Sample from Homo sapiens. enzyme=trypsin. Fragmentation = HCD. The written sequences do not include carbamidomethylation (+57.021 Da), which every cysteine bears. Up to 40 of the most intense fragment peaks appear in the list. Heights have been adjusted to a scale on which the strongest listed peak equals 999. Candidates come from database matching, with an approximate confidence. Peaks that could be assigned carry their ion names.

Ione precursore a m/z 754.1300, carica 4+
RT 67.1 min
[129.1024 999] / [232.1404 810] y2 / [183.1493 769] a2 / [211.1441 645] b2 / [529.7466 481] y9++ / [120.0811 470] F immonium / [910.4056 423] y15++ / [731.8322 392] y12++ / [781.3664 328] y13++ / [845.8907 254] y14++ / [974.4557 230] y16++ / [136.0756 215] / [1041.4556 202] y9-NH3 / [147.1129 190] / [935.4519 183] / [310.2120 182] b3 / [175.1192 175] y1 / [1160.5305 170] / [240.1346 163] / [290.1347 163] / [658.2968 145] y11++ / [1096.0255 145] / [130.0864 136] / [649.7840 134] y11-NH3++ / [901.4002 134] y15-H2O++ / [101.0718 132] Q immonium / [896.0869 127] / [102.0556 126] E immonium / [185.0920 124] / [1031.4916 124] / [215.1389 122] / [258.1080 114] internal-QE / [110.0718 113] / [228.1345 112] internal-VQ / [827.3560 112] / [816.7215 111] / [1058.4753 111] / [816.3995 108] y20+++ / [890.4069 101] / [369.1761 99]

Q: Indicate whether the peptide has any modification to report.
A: No reportable modification.

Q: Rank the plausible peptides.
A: PLVQEKEEIKEEVFQEPAEEERDGR
Est. probability: 90%

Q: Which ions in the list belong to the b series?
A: b2 and b3.

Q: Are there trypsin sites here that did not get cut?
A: Missed cleavages: 3; C-terminal to K6, K10 and R22.

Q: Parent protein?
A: RNA-binding protein 27 (RBM27, Q9P2N5), residues 90 to 114.

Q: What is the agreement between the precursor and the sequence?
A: The mass error is +7.7 ppm, as the calculated m/z is 754.1242.